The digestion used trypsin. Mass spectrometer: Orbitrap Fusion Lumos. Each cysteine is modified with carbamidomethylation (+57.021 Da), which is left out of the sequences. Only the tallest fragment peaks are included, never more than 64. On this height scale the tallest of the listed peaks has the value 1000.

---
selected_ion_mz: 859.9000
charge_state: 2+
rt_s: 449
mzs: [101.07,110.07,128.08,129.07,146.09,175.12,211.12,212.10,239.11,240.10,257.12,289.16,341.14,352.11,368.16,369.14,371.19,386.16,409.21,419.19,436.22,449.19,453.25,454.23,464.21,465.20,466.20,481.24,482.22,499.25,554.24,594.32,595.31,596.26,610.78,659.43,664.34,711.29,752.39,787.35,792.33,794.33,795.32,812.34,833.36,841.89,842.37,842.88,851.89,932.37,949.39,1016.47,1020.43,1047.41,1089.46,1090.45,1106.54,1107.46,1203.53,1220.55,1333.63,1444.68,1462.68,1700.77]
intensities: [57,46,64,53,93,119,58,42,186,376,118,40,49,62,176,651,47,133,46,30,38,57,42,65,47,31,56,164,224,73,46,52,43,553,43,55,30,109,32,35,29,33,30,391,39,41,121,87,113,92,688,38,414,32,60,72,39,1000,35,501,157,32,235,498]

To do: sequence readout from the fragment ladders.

A neutral mass of 1717.785 Da follows from the precursor at m/z 859.9000 with charge 2+.

We read the y series from the C-terminus, starting from water plus a proton (19.018):
y1 175.12: +156.10 = R
y2 289.16: +114.04 = N
y3 449.19: +160.03 = C(+57.02)
y4 596.26: +147.07 = F
y5 711.29: +115.03 = D
y6 812.34: +101.05 = T
y7 949.39: +137.05 = H
y8 1020.43: +71.04 = A
y9 1107.46: +87.03 = S
y10 1220.55: +113.09 = L/I
y11 1333.63: +113.08 = L/I
y12 1462.68: +129.05 = E
Mass difference, last y ion to MH+: 256.11 = tentatively Q + Q

b fragments, read from the N-terminus, starting with one proton (1.007):
b2 257.12: +256.11 = tentatively Q + Q
b3 386.16: +129.04 = E
b4 499.25: +113.09 = L/I

Together the steps give [gap 256.11]ELLSAHTDFCNR, with each open stretch written as its mass. Leu and Ile weigh the same, so both are written L.

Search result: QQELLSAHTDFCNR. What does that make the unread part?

The gap of 256.11 is QQ, calculated 256.117.
The peptide's calculated mass is 1717.784 Da.

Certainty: very high
Fragment matches: 101.07: a1; 110.07: imm(H); 175.12: y1; 239.11: b2-H2O; 240.10: b2-NH3; 257.12: b2; 289.16: y2; 368.16: b3-H2O; 369.14: b3-NH3; 371.19: int. QEL; 386.16: b3; 449.19: y3; 466.20: y7-H2O(2+); 481.24: b4-H2O; 482.22: b4-NH3; 499.25: b4; 554.24: y9(2+); 594.32: b5-H2O; 595.31: b5-NH3; 596.26: y4; 610.78: y10(2+); 711.29: y5; 752.39: b7-H2O; 787.35: y13-NH3(2+); 794.33: y6-H2O; 812.34: y6; 932.37: y7-NH3; 949.39: y7; 1020.43: y8; 1089.46: y9-H2O; 1090.45: y9-NH3; 1107.46: y9; 1203.53: y10-NH3; 1220.55: y10; 1333.63: y11; 1462.68: y12